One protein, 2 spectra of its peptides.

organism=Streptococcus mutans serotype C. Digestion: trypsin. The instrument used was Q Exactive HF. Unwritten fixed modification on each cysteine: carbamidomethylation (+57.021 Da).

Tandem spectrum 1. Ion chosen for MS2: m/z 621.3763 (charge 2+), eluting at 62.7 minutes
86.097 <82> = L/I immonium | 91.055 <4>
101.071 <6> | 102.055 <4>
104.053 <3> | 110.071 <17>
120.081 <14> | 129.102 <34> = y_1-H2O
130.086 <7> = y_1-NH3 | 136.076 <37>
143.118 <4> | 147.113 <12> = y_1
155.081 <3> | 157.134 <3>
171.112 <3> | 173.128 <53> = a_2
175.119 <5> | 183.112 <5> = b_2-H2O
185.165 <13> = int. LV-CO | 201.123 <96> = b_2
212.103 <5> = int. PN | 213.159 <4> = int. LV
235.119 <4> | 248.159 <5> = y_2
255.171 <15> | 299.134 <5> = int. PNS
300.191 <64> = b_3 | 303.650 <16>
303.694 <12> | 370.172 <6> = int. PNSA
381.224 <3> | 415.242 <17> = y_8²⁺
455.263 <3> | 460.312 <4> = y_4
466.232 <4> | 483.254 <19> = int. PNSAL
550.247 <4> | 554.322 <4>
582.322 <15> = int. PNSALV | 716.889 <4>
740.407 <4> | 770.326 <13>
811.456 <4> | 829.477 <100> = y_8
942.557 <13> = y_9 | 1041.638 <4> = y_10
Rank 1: SLVIPNSALVTK - high

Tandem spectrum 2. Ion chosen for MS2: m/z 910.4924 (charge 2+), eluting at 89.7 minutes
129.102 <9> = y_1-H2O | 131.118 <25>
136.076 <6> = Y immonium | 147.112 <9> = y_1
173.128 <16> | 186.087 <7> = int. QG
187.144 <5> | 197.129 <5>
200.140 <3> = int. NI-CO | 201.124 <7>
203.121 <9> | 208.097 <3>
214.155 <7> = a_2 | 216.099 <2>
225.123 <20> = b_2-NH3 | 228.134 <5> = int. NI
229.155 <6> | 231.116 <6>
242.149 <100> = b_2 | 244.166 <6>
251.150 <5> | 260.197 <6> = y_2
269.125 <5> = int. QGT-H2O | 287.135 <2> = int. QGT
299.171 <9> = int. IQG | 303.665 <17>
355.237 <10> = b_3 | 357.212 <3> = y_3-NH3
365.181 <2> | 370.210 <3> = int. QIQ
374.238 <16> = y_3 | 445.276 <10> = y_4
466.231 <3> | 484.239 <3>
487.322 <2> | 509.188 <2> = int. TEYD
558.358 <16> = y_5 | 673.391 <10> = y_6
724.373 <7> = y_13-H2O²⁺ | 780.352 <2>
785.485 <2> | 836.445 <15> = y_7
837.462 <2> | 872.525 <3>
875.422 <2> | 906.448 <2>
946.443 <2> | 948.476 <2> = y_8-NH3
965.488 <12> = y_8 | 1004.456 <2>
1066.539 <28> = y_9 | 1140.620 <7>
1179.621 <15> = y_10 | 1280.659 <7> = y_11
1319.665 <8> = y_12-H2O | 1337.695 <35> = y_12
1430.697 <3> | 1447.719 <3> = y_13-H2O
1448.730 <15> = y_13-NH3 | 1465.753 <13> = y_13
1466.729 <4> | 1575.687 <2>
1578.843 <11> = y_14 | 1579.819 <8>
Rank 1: LQIQGTLTEYDLANIK - high

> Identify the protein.
Efflux RND transporter periplasmic adaptor subunit (IGS65_003825, A0AAX1K4G5).

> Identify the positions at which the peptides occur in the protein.
LQIQGTLTEYDLANIK (257-272), SLVIPNSALVTK (354-365).

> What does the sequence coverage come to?
They cover 28 of 433 residues (6%).